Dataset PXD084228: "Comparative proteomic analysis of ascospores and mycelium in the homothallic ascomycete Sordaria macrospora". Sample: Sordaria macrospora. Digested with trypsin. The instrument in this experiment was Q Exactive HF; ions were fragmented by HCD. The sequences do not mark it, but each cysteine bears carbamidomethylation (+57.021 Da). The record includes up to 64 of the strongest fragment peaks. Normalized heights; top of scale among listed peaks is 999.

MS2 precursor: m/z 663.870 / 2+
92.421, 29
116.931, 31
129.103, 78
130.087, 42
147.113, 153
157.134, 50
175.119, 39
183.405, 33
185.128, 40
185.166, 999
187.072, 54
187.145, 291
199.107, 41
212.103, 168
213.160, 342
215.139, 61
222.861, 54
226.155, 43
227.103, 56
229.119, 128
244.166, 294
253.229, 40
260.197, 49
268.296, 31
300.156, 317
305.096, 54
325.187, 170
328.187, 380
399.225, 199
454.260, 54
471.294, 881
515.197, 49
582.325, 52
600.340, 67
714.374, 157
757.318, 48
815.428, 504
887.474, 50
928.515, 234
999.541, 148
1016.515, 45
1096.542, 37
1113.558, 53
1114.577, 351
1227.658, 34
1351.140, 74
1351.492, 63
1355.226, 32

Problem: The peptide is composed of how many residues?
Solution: Peptide length = 12 residues.

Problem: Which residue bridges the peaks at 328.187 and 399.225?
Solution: The step is 71.038; alanine (A) has residue mass 71.037 and matches it.

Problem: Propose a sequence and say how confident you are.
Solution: VLDALTNEPNIK - 99%

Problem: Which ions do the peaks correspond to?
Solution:
- 129.103: y1-H2O
- 130.087: y1-NH3
- 147.113: y1
- 157.134: internal AL-CO
- 185.128: internal AL
- 185.166: a2
- 187.072: internal DA
- 187.145: internal LT-CO
- 199.107: internal EP-CO
- 212.103: internal PN
- 213.160: b2
- 215.139: internal LT
- 227.103: internal EP
- 229.119: internal LD
- 260.197: y2
- 300.156: internal LDA
- 325.187: internal PNI
- 328.187: b3
- 399.225: b4
- 471.294: y4
- 582.325: y5-H2O
- 600.340: y5
- 714.374: y6
- 815.428: y7
- 928.515: y8
- 999.541: y9
- 1114.577: y10
- 1227.658: y11

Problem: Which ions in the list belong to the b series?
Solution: b2, b3 and b4.

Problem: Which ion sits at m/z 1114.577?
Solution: The identity of the m/z 1114.577 peak is y10: the last 10 residues (DALTNEPNIK), charge 1+.

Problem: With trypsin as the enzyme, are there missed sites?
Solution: None were missed.